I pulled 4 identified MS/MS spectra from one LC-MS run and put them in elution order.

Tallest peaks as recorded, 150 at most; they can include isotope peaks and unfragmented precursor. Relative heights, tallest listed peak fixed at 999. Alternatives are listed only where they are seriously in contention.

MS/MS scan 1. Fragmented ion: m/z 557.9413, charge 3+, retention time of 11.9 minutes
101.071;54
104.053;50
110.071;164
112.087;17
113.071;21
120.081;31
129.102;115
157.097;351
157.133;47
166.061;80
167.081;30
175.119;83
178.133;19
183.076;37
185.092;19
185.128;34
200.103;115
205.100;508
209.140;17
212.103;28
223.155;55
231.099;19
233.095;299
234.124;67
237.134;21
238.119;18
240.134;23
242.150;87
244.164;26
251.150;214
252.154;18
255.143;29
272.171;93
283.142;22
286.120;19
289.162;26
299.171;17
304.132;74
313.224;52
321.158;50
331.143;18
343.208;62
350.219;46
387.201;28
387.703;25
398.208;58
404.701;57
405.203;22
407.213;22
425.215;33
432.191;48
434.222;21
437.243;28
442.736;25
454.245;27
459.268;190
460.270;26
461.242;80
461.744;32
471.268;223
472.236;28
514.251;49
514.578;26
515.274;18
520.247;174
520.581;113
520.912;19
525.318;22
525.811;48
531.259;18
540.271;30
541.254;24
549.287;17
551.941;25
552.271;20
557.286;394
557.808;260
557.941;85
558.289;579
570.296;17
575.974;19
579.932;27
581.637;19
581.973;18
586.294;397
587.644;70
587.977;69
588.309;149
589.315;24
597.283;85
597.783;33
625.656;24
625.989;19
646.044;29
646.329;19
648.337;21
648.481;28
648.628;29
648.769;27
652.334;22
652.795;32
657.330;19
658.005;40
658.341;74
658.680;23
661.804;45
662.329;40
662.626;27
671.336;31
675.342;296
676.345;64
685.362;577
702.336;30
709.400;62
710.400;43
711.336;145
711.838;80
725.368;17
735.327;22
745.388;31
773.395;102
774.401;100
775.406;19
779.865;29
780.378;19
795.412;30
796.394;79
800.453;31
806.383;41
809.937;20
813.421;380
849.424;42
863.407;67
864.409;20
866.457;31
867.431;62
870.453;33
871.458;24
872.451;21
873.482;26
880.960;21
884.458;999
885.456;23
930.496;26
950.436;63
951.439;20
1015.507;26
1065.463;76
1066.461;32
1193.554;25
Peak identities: 104.05 = immonium M | 110.07 = immonium H | 112.09 = immonium R-NH3 | 175.12 = y1 | 223.16 = a2 | 240.13 = b4(2+) | 251.15 = b2 | 252.15 = b2 iso1 | 289.16 = y2 | 350.22 = b3 | 459.27 = y4 | 460.27 = y4 iso1 | 520.25 = y14(3+) | 520.58 = y14(3+) iso1 | 520.91 = y14(3+) iso2 | 551.94 = precursor-H2O(3+) | 552.27 = precursor-H2O(3+) iso1 | 557.94 = precursor(3+) | 570.30 = y5-H2O | 588.31 = y5 | 589.32 = y5 iso1 | 597.28 = y11(2+) | 597.78 = y11(2+) iso1 | 652.80 = y12-H2O(2+) | 657.33 = y6-H2O | 661.80 = y12(2+) | 675.34 = y6 | 702.34 = y13-H2O(2+) | 711.34 = y13(2+) | 711.84 = y13(2+) iso1 | 779.87 = y14(2+) | 806.38 = y7 | 863.41 = y8 | 864.41 = y8 iso1 | 950.44 = y9 | 951.44 = y9 iso1 | 1065.46 = y10 | 1066.46 = y10 iso1 | 1193.55 = y11
Match: LHVEKDSGMSEGINR [99%]
Modifications: none
Molecular formula: C68H114N22O25S
Monoisotopic mass: 1670.8046 Da
Source protein: Glycosyl transferase family 2 (Amuc_1581, B2ULL4)
Location: 60-74
Species: Akkermansia muciniphila
Observed mass: 1670.802 Da
Likely interfering peptide: ALGVPM(ox)REPK/2 at m/z 557.31, with 185.13 = b2 | 242.15 = b3 | 244.16 = y2 | 676.35 = y5 | 773.40 = y6 | 870.45 = b8

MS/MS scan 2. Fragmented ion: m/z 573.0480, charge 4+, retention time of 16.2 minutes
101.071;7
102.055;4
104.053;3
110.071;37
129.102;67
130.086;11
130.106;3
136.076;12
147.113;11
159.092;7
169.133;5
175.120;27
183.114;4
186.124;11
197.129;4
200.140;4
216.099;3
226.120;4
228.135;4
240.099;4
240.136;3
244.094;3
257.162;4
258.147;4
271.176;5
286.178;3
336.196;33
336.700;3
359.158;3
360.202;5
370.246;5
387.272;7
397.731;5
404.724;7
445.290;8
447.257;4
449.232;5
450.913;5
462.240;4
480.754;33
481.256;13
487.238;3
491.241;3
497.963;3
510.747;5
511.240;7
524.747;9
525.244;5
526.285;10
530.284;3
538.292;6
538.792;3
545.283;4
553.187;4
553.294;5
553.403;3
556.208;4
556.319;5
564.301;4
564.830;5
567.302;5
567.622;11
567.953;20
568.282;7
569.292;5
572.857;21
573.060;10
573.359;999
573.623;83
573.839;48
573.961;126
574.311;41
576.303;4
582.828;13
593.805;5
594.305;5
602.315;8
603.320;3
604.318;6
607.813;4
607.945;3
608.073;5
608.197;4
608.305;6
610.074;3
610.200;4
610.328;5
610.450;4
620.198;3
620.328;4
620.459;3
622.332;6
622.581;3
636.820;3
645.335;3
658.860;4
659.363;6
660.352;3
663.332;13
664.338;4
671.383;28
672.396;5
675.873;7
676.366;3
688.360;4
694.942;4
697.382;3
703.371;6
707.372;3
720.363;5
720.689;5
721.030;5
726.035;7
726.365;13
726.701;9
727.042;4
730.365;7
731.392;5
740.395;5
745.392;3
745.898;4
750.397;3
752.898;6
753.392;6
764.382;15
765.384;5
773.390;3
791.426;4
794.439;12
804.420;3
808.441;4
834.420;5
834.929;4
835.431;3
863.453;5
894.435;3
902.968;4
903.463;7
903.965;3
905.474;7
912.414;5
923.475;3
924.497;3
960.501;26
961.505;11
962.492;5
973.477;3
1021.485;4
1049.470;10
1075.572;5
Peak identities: 101.07 = immonium Q | 102.06 = immonium E | 104.05 = immonium M | 110.07 = immonium H | 129.10 = y1-H2O | 130.09 = y1-NH3 | 130.11 = y1-H2O iso1 | 136.08 = immonium Y | 147.11 = y1 | 200.14 = a2 | 228.14 = b2 | 257.16 = y2-H2O | 258.15 = y2-NH3 | 447.26 = y4 | 462.24 = b12(3+) | 487.24 = b8(2+) | 538.29 = y10(2+) | 538.79 = y10(2+) iso1 | 576.30 = y5 | 593.81 = y11-NH3(2+) | 594.31 = y11-NH3(2+) iso1 | 602.32 = y11(2+) | 604.32 = b5-H2O | 607.81 = b10(2+) | 622.33 = b5 | 658.86 = y12(2+) | 659.36 = y12(2+) iso1 | 663.33 = y6 | 664.34 = y6 iso1 | 726.04 = y19(3+) | 726.37 = y19(3+) iso1 | 726.70 = y19(3+) iso2 | 727.04 = y19(3+) iso3 | 752.90 = y14(2+) | 791.43 = y7 | 834.42 = y15(2+) | 834.93 = y15(2+) iso1 | 835.43 = y15(2+) iso2 | 894.44 = y16-NH3(2+) | 902.97 = y16(2+) | 903.46 = y16(2+) iso1 | 903.97 = y16(2+) iso2 | 905.47 = y8 | 1075.57 = y10
Match: LNEKHYGMLQGLNKSETAQK [99%]
Modifications: none
Molecular formula: C98H161N29O32S
Monoisotopic mass: 2288.1583 Da
Source protein: 2,3-bisphosphoglycerate-dependent phosphoglycerate mutase (gpmA, B2UQ72)
Location: 85-104
Species: Akkermansia muciniphila
Observed mass: 2288.163 Da

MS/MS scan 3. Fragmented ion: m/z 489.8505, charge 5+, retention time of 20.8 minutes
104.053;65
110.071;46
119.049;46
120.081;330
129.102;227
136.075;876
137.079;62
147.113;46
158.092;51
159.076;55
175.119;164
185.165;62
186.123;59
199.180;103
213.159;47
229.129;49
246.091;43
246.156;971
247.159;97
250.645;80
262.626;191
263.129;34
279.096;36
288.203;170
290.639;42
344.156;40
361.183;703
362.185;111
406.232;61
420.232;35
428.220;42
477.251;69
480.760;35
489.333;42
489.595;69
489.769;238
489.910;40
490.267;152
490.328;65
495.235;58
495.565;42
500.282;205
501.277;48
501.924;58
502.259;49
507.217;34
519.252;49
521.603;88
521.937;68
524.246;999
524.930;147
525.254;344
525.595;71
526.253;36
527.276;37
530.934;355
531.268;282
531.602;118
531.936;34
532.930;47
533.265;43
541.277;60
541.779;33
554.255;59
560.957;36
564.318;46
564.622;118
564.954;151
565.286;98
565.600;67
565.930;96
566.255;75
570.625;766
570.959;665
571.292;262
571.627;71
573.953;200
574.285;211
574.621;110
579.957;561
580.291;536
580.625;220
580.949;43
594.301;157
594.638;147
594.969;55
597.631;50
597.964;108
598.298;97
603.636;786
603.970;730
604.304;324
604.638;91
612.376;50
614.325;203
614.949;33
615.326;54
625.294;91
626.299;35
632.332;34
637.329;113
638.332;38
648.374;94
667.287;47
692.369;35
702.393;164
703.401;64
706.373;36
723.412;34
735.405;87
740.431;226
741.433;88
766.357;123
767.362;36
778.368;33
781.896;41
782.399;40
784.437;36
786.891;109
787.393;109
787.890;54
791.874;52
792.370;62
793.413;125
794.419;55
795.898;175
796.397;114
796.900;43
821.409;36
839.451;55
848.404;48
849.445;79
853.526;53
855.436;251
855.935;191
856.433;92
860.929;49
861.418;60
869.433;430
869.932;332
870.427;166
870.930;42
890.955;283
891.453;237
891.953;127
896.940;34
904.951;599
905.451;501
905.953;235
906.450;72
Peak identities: 110.07 = immonium H | 120.08 = immonium F | 136.08 = immonium Y | 137.08 = immonium Y iso1 | 158.09 = y1-NH3 | 175.12 = y1 | 199.18 = a2 | 229.13 = y2-NH3 | 246.16 = y2 | 247.16 = y2 iso1 | 262.63 = y4(2+) | 263.13 = y4(2+) iso1 | 279.10 = int. YD | 344.16 = y3-NH3 | 361.18 = y3 | 362.19 = y3 iso1 | 420.23 = b7(2+) | 428.22 = y7(2+) | 477.25 = b8(2+) | 501.92 = b12(3+) | 502.26 = b12(3+) iso1 | 507.22 = y4-NH3 | 524.25 = y4 | 525.25 = y4 iso1 | 526.25 = y4 iso2 | 530.93 = b13(3+) | 531.27 = b13(3+) iso1 | 531.60 = b13(3+) iso2 | 531.94 = b13(3+) iso3 | 541.28 = b9(2+) | 541.78 = b9(2+) iso1 | 579.96 = b14(3+) | 580.29 = b14(3+) iso1 | 580.63 = b14(3+) iso2 | 603.64 = b15(3+) | 603.97 = b15(3+) iso1 | 604.30 = b15(3+) iso2 | 604.64 = b15(3+) iso3 | 637.33 = y5 | 638.33 = y5 iso1 | 702.39 = b6 | 703.40 = b6 iso1 | 786.89 = b13-H2O(2+) | 787.39 = b13-H2O(2+) iso1 | 787.89 = b13-H2O(2+) iso2 | 795.90 = b13(2+) | 796.40 = b13(2+) iso1 | 796.90 = b13(2+) iso2 | 839.45 = b7 | 855.44 = y7 | 856.43 = y7 iso1 | 869.43 = b14(2+) | 869.93 = b14(2+) iso1 | 870.43 = b14(2+) iso2 | 870.93 = b14(2+) iso3 | 904.95 = b15(2+) | 905.45 = b15(2+) iso1 | 905.95 = b15(2+) iso2 | 906.45 = b15(2+) iso3
Match: LIFRGDHNQHRESFAIYDAR [99%]
Modifications: none
Molecular formula: C108H161N35O31
Monoisotopic mass: 2444.2098 Da
Source protein: Ribonuclease G (Amuc_0541, B2UP09)
Location: 485-504
Species: Akkermansia muciniphila
Observed mass: 2444.216 Da

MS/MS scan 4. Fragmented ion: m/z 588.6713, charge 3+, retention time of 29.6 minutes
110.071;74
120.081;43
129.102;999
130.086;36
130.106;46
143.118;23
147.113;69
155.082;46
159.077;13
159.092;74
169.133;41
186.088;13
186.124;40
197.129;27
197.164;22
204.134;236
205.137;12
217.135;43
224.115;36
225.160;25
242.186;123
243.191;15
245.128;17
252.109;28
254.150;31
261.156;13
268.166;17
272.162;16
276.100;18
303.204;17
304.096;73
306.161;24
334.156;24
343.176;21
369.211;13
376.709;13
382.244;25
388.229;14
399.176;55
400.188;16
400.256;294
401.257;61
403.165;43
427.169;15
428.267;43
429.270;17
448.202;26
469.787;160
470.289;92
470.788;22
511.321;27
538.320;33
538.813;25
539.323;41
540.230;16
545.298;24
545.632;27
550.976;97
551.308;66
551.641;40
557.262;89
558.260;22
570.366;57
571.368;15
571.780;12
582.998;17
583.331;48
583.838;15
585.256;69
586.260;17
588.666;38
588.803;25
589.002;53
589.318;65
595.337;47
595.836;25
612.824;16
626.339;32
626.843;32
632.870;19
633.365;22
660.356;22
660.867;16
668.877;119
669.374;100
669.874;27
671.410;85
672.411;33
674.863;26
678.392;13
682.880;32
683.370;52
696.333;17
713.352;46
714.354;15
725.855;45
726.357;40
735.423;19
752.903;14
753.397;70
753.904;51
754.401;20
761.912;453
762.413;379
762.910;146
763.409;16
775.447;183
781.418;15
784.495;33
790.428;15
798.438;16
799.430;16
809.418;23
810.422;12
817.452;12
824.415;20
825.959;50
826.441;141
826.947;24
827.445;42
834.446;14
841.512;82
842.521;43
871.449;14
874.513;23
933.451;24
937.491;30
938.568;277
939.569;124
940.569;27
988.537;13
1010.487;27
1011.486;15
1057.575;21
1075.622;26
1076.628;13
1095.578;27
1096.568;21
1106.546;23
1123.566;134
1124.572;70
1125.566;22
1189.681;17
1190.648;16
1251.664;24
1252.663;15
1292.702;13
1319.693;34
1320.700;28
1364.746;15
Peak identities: 110.07 = immonium H | 120.08 = immonium F | 129.10 = y1-H2O | 130.09 = y1-NH3 | 130.11 = y1-H2O iso1 | 147.11 = y1 | 155.08 = int. PG | 159.08 = int. TG | 159.09 = immonium W | 169.13 = int. PV-CO | 186.12 = y2-H2O | 197.13 = int. PV | 204.13 = y2 | 205.14 = y2 iso1 | 224.12 = int. NH-CO | 225.16 = b2-NH3 | 242.19 = b2 | 243.19 = b2 iso1 | 252.11 = int. NH | 254.15 = int. PVG | 268.17 = int. PGL | 272.16 = int. GLT | 303.20 = y3 | 306.16 = int. WF-CO | 334.16 = int. WF | 369.21 = int. PGLT | 382.24 = y4-H2O | 399.18 = int. FNH | 400.26 = y4 | 401.26 = y4 iso1 | 428.27 = b3 | 429.27 = b3 iso1 | 448.20 = int. WFN | 469.79 = y10(2+) | 470.29 = y10(2+) iso1 | 470.79 = y10(2+) iso2 | 538.32 = y11(2+) | 539.32 = int. PGLTGL | 550.98 = y15(3+) | 551.31 = y15(3+) iso1 | 551.64 = y15(3+) iso2 | 570.37 = y6 | 571.37 = y6 iso1 | 583.00 = precursor-NH3(3+) | 585.26 = int. WFNH | 586.26 = int. WFNH iso1 | 595.34 = y12(2+) | 595.84 = y12(2+) iso1 | 626.34 = b11(2+) | 626.84 = b11(2+) iso1 | 660.36 = y13-NH3(2+) | 668.88 = y13(2+) | 669.37 = y13(2+) iso1 | 669.87 = y13(2+) iso2 | 671.41 = y7 | 672.41 = y7 iso1 | 682.88 = b12(2+) | 752.90 = y14-H2O(2+) | 753.40 = y14-NH3(2+) | 753.90 = y14-NH3(2+) iso1 | 754.40 = y14-NH3(2+) iso2 | 761.91 = y14(2+) | 762.41 = y14(2+) iso1 | 762.91 = y14(2+) iso2 | 763.41 = y14(2+) iso3 | 784.50 = y8 | 798.44 = a6 | 809.42 = b6-NH3 | 810.42 = b6-NH3 iso1 | 817.45 = y15-NH3(2+) | 825.96 = y15(2+) | 826.44 = b6 | 827.45 = b6 iso1 | 841.51 = y9 | 842.52 = y9 iso1 | 938.57 = y10 | 939.57 = y10 iso1 | 940.57 = y10 iso2 | 1075.62 = y11 | 1076.63 = y11 iso1 | 1189.68 = y12 | 1251.66 = b11 | 1252.66 = b11 iso1 | 1364.75 = b12
Match: LKWFNHPGLTGLPVGK [99%]
Modifications: none
Molecular formula: C85H130N22O19
Monoisotopic mass: 1762.9883 Da
Source protein: Redoxin domain protein (Amuc_0260, B2UMF4)
Location: 411-426
Species: Akkermansia muciniphila
Observed mass: 1762.992 Da

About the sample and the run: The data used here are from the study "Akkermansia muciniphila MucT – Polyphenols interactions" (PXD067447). Material from Akkermansia muciniphila ATCC BAA-835 was analysed. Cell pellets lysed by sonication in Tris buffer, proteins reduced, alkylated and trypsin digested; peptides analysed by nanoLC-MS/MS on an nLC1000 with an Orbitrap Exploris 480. Sample conditions: strain: MucT (ATCC BAA-835); material: cells; medium: basal medium; treatment: vehicle control; time: 21 h. Digested with trypsin. Fragmentation by HCD; spectra measured on Orbitrap Exploris 480.